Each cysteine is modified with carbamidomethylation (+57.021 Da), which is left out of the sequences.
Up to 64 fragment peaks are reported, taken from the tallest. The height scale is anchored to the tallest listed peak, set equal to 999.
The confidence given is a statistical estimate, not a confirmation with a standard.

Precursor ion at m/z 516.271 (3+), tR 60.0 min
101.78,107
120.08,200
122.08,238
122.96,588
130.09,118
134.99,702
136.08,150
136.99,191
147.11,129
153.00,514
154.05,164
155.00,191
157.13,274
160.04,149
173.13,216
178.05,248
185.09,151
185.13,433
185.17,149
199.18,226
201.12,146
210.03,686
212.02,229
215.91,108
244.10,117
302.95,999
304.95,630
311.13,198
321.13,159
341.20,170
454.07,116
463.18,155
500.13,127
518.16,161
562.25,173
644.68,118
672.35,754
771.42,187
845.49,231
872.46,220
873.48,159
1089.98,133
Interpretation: SM(+15.99)DIVLTVTMVHGK
Certainty: 99%
Other possibilities: none
Mods: oxidation on M2; Calculated mass: 1545.7895 Da; Protein: Mucin-5B (MUC5B, Q9HC84); Residues: 5142-5155; Neutral mass: 1545.791 Da
Ion assignments:
147.11: y1
341.20: y3
672.35: y6
771.42: y7
872.46: y8
463.18: b4
562.25: b5
130.09: y1-NH3

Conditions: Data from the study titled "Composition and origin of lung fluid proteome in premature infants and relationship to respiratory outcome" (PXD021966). The biological material was derived from Homo sapiens. Sample conditions: material: tracheal aspirate; clinical group: intubated premature infant with lung injury. Digestion protease: trypsin. Measured on Q Exactive (HCD).